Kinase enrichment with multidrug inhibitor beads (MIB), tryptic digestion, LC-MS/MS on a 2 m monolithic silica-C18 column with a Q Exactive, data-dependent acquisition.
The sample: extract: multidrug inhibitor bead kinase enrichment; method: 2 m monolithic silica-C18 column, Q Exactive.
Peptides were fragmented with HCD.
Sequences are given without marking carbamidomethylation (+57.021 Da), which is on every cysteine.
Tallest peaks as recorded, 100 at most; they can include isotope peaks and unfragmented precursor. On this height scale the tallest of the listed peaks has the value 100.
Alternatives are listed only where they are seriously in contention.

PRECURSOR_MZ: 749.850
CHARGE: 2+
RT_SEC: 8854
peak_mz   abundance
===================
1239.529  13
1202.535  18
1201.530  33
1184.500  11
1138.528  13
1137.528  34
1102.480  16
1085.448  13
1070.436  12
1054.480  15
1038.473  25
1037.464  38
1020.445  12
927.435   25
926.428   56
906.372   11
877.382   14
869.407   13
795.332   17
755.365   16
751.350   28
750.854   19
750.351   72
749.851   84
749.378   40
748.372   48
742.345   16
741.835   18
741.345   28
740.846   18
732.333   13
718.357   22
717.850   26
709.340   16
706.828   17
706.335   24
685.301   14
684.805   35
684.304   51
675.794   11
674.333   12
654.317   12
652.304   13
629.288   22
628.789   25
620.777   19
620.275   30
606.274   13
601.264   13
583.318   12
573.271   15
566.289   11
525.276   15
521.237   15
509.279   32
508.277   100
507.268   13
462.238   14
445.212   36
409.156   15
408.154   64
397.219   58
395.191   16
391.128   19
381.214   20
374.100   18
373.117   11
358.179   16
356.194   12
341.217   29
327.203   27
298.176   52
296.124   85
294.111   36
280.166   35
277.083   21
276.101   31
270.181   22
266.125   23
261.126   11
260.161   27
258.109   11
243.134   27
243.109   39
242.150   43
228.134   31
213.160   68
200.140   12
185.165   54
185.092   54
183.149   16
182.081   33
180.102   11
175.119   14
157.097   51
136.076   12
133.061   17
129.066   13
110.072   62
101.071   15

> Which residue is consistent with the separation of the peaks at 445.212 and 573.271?
Observed difference: 128.059. Matching residue: glutamine (Q). Residue mass: 128.059.

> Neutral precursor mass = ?
Evaluating 2 × (m/z − 1.00728) gives 1497.685 Da.

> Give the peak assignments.
101.071 immonium Q
110.072 immonium H
157.097 a2
185.092 b2
242.150 y2-H2O
243.134 y2-NH3
260.161 y2
270.181 a3
280.166 b3-H2O
298.176 b3
358.179 int. PIM(ox)
381.214 b4-CH4SO
397.219 y3
445.212 b4
507.268 y4-H2O
525.276 y4
566.289 b6-CH4SO
573.271 b5
601.264 y10++
620.275 b11++
620.777 b11++ 13C
654.317 y5
674.333 y12-CH4SO++
675.794 b12-NH3++
684.304 b12++
684.805 b12++ 13C
685.301 b12++ 13C2
706.335 y12++
717.850 p-CH4SO++
718.357 p-CH4SO++ 13C
740.846 p-H2O++
741.345 p-NH3++
749.851 p++
750.351 p++ 13C
750.854 p++ 13C2
751.350 p++ 13C3
755.365 y6
869.407 y7
926.428 y8
927.435 y8 13C
1037.464 y9-NH3
1038.473 y9-NH3 13C
1054.480 y9
1085.448 b10-NH3
1102.480 b10
1137.528 y10-CH4SO
1138.528 y10-CH4SO 13C
1184.500 y10-NH3
1201.530 y10
1202.535 y10 13C
1239.529 b11

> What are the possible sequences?
1) SPIM(ox)QGNTEQHQL [99%]

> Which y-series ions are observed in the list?
y2, y3, y4, y5, y6, y7, y8, y9, y10 and y12.

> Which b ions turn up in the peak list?
b2, b3, b4, b5, b10, b11 and b12.

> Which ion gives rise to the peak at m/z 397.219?
You are looking at y3 at m/z 397.219, which corresponds to the last 3 residues (HQL), charge 1+.